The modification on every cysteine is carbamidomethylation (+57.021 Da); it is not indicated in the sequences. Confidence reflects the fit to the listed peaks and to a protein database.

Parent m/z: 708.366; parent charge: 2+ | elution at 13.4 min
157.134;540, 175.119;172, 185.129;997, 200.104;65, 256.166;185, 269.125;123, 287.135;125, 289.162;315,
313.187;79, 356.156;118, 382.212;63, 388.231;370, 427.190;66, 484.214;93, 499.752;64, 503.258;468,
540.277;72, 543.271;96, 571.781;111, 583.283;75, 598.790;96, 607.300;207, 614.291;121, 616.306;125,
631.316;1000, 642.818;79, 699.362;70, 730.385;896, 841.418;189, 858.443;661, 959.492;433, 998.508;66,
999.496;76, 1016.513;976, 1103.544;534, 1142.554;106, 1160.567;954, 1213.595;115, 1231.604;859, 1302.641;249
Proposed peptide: IAAGSGTQVQDVNR
P(correct): 99%
Modifications: none
Chemical formula: C57H98N20O22
Calculated monoisotopic mass: 1414.7165 Da
Share of listed intensity explained: 96%
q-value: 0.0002
Protein: Signal recognition particle protein (ffh, Q9KUG1)
Organism: Vibrio cholerae
What each peak is: a2+ at 157.134, y1+ at 175.119, b2+ at 185.129, AAG internal at 200.104, b3+ at 256.166, GTQ-H2O internal at 269.125, GTQ internal at 287.135, y2+ at 289.162, b4+ at 313.187, b5-H2O+ at 382.212, y3+ at 388.231, y9-H2O++ at 499.752, y4+ at 503.258, b7-H2O+ at 540.277, y10-H2O++ at 543.271, y11-H2O++ at 571.781, y12-H2O++ at 607.300, y5-NH3+ at 614.291, y12++ at 616.306, y5+ at 631.316, y13-H2O++ at 642.818, precursor-H2O++ at 699.362, y6+ at 730.385, y7-NH3+ at 841.418, y7+ at 858.443, y8+ at 959.492, y9-H2O+ at 998.508, y9+ at 1016.513, y10+ at 1103.544, y11-H2O+ at 1142.554, y11+ at 1160.567, y12-H2O+ at 1213.595, y12+ at 1231.604, y13+ at 1302.641

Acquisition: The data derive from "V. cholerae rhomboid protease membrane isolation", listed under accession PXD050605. Sample source (organism): Vibrio cholerae O1 biovar El Tor str. N16961. The sample: strain: N16961; material: membrane fraction; fraction: gel band 10. The protease here was trypsin. Instrument = Orbitrap Fusion Lumos.